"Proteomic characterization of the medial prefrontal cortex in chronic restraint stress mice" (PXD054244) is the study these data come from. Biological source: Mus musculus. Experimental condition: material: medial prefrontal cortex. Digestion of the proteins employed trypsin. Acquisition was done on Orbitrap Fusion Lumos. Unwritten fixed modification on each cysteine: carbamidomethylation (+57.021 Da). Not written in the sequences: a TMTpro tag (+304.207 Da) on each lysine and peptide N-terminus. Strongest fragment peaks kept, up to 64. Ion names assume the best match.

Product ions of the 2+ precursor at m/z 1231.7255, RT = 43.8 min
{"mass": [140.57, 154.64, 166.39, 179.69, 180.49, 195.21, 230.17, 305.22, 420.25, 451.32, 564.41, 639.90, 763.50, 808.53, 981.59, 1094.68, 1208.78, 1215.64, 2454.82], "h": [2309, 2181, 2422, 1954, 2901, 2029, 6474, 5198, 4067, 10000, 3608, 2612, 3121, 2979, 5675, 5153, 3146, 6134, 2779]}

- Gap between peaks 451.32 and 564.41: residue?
  The observed gap, 113.09, agrees with the residue mass of leucine or isoleucine (L/I), 113.08.

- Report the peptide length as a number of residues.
  The peptide has 13 residues.

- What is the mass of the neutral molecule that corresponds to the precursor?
  From (m/z − 1.00728) × 2 we get 2461.436 Da.

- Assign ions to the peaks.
  451.32 (y1 +K), 564.41 (y2 +I), 763.50 (y4 +AQ), 420.25 (b1 +D), 981.59 (b3 +KE), 1094.68 (b4 +I), 639.90 (b6^2 +IA), 305.22 (whole tag)

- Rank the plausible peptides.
  DKEIIAEYEAQIK
Estimated confidence: almost certain, 99%